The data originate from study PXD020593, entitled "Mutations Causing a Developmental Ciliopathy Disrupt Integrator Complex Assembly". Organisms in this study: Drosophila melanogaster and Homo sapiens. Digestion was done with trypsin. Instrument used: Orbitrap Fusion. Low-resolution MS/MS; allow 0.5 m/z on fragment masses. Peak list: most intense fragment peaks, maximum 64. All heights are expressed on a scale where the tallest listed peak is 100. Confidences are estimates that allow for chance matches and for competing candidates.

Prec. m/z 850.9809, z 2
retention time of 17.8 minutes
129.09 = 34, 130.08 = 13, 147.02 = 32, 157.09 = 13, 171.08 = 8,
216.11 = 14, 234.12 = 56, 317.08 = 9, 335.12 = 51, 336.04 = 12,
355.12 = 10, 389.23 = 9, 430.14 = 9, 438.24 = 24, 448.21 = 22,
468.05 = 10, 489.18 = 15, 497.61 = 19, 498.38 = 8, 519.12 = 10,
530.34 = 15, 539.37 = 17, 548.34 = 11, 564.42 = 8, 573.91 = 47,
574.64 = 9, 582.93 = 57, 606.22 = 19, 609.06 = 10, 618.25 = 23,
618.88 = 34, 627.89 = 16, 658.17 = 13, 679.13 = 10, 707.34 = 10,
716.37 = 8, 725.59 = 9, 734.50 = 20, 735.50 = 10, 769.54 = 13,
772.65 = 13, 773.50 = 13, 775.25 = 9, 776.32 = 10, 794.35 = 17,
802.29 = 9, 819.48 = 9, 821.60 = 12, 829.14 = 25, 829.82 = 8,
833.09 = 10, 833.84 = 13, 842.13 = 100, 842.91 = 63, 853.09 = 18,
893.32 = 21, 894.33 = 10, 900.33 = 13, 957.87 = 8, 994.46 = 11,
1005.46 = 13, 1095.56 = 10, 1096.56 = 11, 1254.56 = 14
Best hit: RPPTIGATVTTSALTSK (confidence 99%)
Elemental formula: C73H129N21O25
Monoisotopic mass: 1699.9468 Da
Error: +0.2 ppm
Bonds covered: 9 of 16
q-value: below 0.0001
Species: Drosophila melanogaster
Precursor neutral mass: 1699.947 Da
Interpreted peaks:
147.02  y1+
234.12  y2+
335.12  y3+
448.21  y4+
519.12  y5+
606.22  y6+
707.34  y7+
794.35  b8+
893.32  b9+
994.46  b10+
1095.56  b11+
734.50  b15++
317.08  y3-H2O+
430.14  y4-H2O+
776.32  b8-H2O+
582.93  b12-H2O++
129.09  a1+
548.34  b11++ or b5-NH3+
842.13  parent-H2O++
894.33  b9+ iso1